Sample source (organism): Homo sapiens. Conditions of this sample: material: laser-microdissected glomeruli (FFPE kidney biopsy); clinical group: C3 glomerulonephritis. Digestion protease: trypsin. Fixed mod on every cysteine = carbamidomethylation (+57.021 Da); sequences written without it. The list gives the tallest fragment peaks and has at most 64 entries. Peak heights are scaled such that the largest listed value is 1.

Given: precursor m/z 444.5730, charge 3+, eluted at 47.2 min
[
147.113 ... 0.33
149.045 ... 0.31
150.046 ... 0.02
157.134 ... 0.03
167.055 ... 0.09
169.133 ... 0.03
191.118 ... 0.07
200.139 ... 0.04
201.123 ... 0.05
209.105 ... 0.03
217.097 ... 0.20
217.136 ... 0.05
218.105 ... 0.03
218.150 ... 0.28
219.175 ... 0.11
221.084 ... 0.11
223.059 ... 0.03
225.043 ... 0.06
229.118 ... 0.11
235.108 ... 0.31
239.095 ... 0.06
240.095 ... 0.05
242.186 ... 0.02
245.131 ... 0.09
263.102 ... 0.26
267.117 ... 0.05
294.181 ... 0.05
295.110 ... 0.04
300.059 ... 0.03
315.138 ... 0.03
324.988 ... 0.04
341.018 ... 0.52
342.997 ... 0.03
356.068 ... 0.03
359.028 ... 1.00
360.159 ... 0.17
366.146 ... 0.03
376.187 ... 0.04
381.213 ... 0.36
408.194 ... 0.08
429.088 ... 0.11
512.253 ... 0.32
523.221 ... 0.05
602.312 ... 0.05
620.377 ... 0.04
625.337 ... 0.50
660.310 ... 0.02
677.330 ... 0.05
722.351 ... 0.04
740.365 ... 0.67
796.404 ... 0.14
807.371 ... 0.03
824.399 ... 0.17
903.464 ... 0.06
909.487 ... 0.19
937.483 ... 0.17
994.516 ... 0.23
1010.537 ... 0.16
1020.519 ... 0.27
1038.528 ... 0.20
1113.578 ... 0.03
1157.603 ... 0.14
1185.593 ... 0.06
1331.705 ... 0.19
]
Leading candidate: RRGFCFITFK (99%)
Calculated mass: 1330.6968 Da
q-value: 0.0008
From protein: Heterogeneous nuclear ribonucleoprotein D0 (HNRNPD, Q14103)
Residues: 222-231
Stretches of unproven order: R1-C5
Peak annotations: 147.113: y1; 294.181: y2; 677.330: b5; 824.399: b6; 937.483: b7; 1038.528: b8; 1185.593: b9; 660.310: b5-NH3; 807.371: b6-NH3; 1020.519: b8-H2O; 796.404: a6; 909.487: a7; 1010.537: a8; 1157.603: a9; 1331.705: parent